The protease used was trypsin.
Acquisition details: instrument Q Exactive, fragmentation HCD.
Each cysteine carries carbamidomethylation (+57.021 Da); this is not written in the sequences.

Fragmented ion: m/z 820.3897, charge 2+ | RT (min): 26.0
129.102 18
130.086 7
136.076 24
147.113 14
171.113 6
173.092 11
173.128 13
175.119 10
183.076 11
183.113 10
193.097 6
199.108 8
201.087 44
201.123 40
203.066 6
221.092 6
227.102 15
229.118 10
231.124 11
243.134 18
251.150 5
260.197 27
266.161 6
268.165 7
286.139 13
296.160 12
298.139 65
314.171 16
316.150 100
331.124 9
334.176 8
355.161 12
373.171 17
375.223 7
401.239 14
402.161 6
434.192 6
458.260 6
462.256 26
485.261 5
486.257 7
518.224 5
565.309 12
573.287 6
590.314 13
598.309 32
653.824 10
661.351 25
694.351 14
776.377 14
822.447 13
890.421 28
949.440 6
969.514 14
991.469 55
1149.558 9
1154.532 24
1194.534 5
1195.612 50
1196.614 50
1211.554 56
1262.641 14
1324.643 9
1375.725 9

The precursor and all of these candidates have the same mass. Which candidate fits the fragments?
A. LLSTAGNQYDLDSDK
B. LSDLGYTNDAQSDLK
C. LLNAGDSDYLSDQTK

Result: B, LSDLGYTNDAQSDLK.

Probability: 90%
Peaks accounted for: 129.102 -> y1-H2O, 130.086 -> y1-NH3, 136.076 -> Y immonium, 147.113 -> y1, 171.113 -> int LG, 173.128 -> a2, 183.113 -> b2-H2O, 193.097 -> int GY-CO, 201.123 -> b2, 203.066 -> int SD, 221.092 -> int GY, 229.118 -> int DL, 260.197 -> y2, 286.139 -> int DLG, 298.139 -> b3-H2O, 316.150 -> b3, 331.124 -> int TND, 334.176 -> int LGY, 373.171 -> int SDLG, 375.223 -> y3, 402.161 -> int TNDA, 458.260 -> a5, 462.256 -> y4, 486.257 -> b5, 573.287 -> y5-NH3, 590.314 -> y5, 661.351 -> y6, 776.377 -> y7, 890.421 -> y8, 991.469 -> y9, 1154.532 -> y10, 1194.534 -> y11-NH3, 1211.554 -> y11, 1324.643 -> y12
Likely co-fragmented peptide: EALEPEFKEYQVR (2+, m/z 819.41): 175.119 -> y1, 201.087 -> b2, 314.171 -> b3, 565.309 -> y4, 694.351 -> y5, 822.447 -> y6, 969.514 -> y7, 1195.612 -> y9